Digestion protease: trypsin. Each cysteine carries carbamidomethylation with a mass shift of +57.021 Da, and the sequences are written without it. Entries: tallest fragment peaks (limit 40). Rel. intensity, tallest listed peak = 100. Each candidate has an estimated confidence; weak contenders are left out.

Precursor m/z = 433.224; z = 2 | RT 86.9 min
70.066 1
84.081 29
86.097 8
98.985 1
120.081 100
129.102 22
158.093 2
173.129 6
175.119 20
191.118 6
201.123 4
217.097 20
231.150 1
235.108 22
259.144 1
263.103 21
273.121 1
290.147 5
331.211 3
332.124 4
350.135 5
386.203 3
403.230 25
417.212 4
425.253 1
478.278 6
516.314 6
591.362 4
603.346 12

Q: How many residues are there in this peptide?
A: Peptide length = 7 residues.

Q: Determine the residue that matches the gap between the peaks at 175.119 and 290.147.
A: Peak-to-peak difference 115.028; matches aspartate (D), residue mass 115.027.

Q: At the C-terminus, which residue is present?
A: Arginine (R).

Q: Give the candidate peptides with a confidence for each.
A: {"FDSILDR": "99%"}

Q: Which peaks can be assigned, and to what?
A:
* 120.081 = F immonium
* 403.230 = y3
* 235.108 = a2
* 263.103 = b2
* 175.119 = y1
* 603.346 = y5
* 86.097 = L/I immonium
* 173.129 = int SI-CO
* 516.314 = y4
* 290.147 = y2
* 350.135 = b3
* 201.123 = int SI
* 332.124 = b3-H2O
* 386.203 = y3-NH3
* 158.093 = y1-NH3
* 273.121 = y2-NH3